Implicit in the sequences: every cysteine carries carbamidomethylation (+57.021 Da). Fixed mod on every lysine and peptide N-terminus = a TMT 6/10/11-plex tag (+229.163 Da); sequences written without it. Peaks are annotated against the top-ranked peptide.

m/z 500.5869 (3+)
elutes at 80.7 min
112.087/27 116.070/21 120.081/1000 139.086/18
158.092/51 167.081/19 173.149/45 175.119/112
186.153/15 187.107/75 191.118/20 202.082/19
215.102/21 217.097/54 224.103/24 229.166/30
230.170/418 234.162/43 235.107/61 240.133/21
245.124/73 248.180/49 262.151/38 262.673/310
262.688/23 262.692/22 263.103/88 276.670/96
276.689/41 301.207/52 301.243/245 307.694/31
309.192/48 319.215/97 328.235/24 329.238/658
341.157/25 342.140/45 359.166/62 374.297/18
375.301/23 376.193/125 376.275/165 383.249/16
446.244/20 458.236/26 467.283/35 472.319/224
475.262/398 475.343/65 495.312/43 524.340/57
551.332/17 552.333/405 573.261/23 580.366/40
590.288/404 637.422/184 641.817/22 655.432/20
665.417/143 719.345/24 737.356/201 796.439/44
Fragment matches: {"175.12": "y1 +R", "262.15": "y2 +S", "376.19": "y3 +N", "475.26": "y4 +V", "590.29": "y5 +D", "737.36": "y6 +F", "329.24": "b1 +V", "158.09": "y1-NH3", "245.12": "y2-NH3", "359.17": "y3-NH3", "458.24": "y4-NH3", "573.26": "y5-NH3", "719.35": "y6-H2O", "495.31": "b3-H3PO4", "552.33": "b4-H3PO4", "665.42": "b5-H3PO4", "301.24": "a1", "187.11": "int DV-CO", "202.08": "int NS", "215.10": "int DV", "235.11": "int FD-CO", "263.10": "int FD", "112.09": "imm R-NH3", "120.08": "imm F", "230.17": "cleaved tag"}
Leading candidate: VPS(ph)GIFDVNSR [99%]
Mods: phosphorylation on S3
Formula: C60[13C]4H104N16[15N]O22P
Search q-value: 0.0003
Measured neutral mass: 1498.739 Da

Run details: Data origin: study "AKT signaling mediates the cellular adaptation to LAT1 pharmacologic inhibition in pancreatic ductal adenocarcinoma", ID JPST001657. Sample organism: Homo sapiens. The digesting enzyme was trypsin. MS used: Q Exactive.